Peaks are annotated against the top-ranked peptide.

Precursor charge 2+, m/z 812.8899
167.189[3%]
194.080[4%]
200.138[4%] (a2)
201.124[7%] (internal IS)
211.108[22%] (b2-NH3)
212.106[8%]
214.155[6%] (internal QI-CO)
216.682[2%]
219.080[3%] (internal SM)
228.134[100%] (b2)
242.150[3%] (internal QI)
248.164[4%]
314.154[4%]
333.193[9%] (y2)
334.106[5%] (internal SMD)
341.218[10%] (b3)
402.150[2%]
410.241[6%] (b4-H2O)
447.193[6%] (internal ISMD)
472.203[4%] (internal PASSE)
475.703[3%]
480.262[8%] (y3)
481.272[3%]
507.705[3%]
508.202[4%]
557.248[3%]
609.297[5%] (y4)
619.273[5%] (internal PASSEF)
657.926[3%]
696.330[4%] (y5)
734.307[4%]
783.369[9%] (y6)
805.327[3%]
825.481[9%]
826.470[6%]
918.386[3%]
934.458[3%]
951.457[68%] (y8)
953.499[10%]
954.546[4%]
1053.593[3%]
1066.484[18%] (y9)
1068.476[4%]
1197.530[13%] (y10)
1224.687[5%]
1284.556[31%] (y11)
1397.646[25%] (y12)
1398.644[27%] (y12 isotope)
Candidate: VQISMDPASSEFWK
How sure: 0.99
Intensity explained: 80%
Bond coverage: 10 of 13
Protein: Enolase (RvY_19000-1, A0A1D1WAD3)
Measured neutral mass: 1623.765 Da
Residues the ladder does not order: V1-Q2, P7-A8, W13-K14

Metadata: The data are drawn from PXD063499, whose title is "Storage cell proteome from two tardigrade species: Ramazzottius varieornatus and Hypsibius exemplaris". The study covers Ramazzottius varieornatus and Hypsibius exemplaris. The protein sample was treated with trypsin for digestion. For these measurements the instrument was Orbitrap Exploris 480 and fragmentation was done by HCD.